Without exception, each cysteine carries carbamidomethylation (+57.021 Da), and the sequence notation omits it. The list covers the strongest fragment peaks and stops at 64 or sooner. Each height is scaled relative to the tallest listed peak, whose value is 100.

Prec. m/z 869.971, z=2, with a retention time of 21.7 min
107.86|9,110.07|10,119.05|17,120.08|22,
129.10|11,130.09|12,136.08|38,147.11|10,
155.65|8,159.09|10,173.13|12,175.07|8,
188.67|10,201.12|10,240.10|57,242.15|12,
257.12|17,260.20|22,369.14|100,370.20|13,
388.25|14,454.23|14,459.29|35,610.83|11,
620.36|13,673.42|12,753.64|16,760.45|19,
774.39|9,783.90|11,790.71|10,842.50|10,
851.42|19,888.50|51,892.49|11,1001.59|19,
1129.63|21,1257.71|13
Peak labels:
  129.10 y1-H2O
  130.09 y1-NH3
  147.11 y1
  240.10 b2
  242.15 int IQ
  257.12 int QQ
  260.20 y2
  369.14 b3
  370.20 int IQQ
  388.25 y3
  459.29 y4
  620.36 y11-H2O 2+
  673.42 y6
  760.45 y7
  851.42 b7
  888.50 y8
  1001.59 y9
  1257.71 y11
Possible peptides: {"[Gln->pyro-Glu]-QQEIQQLQSTIAQLK": "almost certain"}
Modified residues: cyclisation to pyroglutamate on the N-terminus
Theoretical neutral mass: 1737.9261 Da
Intensity explained: 63%
Cleavages seen: 11 of 14
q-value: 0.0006
Protein's organism: Dictyostelium discoideum

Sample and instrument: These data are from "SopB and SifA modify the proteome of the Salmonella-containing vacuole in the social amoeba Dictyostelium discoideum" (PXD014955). Organisms in this study: Dictyostelium discoideum and Salmonella enterica subsp. enterica serovar Typhimurium str. 14028S. Recorded for this sample: fraction: gel slice 2. Protease used: trypsin. MS2 spectra: HCD, acquired on Q Exactive.